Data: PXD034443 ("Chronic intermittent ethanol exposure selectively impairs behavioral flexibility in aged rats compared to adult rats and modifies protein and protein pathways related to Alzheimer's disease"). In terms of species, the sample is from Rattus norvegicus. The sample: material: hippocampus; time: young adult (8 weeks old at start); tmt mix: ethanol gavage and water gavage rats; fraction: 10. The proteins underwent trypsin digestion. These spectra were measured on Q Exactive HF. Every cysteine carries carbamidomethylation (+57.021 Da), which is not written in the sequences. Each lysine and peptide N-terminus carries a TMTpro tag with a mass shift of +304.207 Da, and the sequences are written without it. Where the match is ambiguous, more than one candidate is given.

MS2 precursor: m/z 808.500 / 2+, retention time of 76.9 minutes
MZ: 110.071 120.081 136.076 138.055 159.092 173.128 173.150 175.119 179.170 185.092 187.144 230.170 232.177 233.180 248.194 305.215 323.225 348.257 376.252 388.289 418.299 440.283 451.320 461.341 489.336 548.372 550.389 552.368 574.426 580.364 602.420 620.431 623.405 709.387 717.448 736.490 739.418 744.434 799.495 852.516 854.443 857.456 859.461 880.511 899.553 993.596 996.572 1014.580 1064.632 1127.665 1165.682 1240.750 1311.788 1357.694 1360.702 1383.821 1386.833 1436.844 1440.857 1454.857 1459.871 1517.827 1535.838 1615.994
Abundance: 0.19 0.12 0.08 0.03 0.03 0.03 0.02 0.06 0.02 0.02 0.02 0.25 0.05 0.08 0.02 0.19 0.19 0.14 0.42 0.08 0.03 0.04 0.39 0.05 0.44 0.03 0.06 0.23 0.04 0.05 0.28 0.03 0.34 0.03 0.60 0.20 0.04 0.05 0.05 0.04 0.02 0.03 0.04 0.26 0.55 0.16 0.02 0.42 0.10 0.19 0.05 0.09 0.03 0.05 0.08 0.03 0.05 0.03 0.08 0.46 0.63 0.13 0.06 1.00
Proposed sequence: LALDTSFLK 0.95
Mods: only the fixed ones | Calculated monoisotopic mass: 1614.9842 Da | Explained intensity: 46% | Backbone bonds with an ion: 5 of 8 | Protein: Leiomodin-3 (Lmod3, D4A871) | Taxon: Rattus norvegicus | Precursor neutral mass: 1614.985 Da | Order taken from the database: T5-L8
Annotated peaks: immonium F 120.081; intact tag 305.215; b1 418.299; y1 451.320; a2 461.341; b2 489.336; a3 574.426; b3 602.420; b4 717.448; precursor-H2O^2 799.495; y5 899.553; y6-H2O 996.572; y6 1014.580; y7 1127.665; b8 1165.682; precursor 1615.994